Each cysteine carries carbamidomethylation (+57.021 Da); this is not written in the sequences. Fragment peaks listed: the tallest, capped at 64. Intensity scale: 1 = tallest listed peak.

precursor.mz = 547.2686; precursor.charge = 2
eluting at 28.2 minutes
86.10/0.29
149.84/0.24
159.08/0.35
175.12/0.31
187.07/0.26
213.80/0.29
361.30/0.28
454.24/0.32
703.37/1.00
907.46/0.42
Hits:
- DAGFGDEVKR: 0.90
Mods: none
Chemical formula: C46H72N14O17
Calculated monoisotopic mass: 1092.5200 Da
Precursor mass error: +2.4 ppm
Matched intensity: 71%
Bonds covered: 3 of 9
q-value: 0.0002
Fragment ions: 175.12 (y1) | 703.37 (y6) | 907.46 (y8) | 454.24 (y8++) | 187.07 (b2) | 159.08 (a2)

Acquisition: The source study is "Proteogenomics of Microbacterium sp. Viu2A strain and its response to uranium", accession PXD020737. Material from Microbacterium sp. was analysed. Proteins separated briefly by SDS-PAGE, excised as polyacrylamide bands, trypsin-digested; peptides analysed by nanoLC-MS/MS on a Q Exactive HF with a 180-min gradient. Conditions of this sample: strain: Viu2A. Protease for the digest: trypsin. Instrument = Q Exactive HF.